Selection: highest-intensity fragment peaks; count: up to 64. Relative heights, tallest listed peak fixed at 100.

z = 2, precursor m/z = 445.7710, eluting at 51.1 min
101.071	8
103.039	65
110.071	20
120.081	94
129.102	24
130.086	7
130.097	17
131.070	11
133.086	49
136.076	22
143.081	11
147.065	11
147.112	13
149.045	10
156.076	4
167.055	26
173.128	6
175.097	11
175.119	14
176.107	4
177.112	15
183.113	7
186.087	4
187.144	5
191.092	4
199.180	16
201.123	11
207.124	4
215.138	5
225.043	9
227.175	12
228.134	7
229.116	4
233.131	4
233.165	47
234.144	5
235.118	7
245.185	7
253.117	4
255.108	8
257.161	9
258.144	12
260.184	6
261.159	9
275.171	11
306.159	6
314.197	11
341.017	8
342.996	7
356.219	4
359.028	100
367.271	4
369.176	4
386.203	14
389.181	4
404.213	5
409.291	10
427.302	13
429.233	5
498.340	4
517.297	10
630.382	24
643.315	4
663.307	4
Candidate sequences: {"FILLEQK": 0.99}
Mods: none; Formula: C43H71N9O11; Calculated mass: 889.5273 Da; Error: +0.2 ppm; Bonds covered: 5 of 6; Measured neutral mass: 889.527 Da
Assigned peaks: imm(Q) = 101.071 | imm(F) = 120.081 | y1-H2O = 129.102 | y1-NH3 = 130.086 | y1 = 147.112 | a2 = 233.165 | y2-H2O = 257.161 | y2-NH3 = 258.144 | b2 = 261.159 | y2 = 275.171 | internal LLE = 356.219 | y3-H2O = 386.203 | y3 = 404.213 | y4 = 517.297 | y5 = 630.382

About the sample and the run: The analysed material came from Drosophila melanogaster. Enzymatic digestion was performed using trypsin. Mass spectrometer Q Exactive, fragmentation HCD.